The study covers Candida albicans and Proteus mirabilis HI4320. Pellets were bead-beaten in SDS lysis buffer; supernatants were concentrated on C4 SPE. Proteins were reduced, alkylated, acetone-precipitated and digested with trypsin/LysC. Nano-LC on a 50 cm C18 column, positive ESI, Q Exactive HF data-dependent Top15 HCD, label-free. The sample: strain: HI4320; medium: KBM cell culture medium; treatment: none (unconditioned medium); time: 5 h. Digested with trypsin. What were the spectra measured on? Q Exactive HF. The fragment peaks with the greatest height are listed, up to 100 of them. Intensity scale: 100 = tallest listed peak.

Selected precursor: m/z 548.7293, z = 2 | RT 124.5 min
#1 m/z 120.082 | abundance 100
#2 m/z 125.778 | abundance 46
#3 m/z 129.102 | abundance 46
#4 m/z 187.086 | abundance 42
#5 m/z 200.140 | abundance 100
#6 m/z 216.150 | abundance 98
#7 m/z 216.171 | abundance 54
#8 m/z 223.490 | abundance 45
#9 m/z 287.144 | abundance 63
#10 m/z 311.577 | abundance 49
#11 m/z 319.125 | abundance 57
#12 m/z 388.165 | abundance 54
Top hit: NIC(cam)WFGNDA
Probability: 90%
Lower-ranked matches: nothing close
Modifications: carbamidomethylation on C3
Formula: C48H65N13O15S
Theoretical neutral mass: 1095.4444 Da
Precursor mass error: -0.3 ppm
Explained intensity: 41%
Bond coverage: 2 of 8
Interpreted peaks:
mz,ion
319.125,y3
388.165,b3
200.140,a2
120.082,F immonium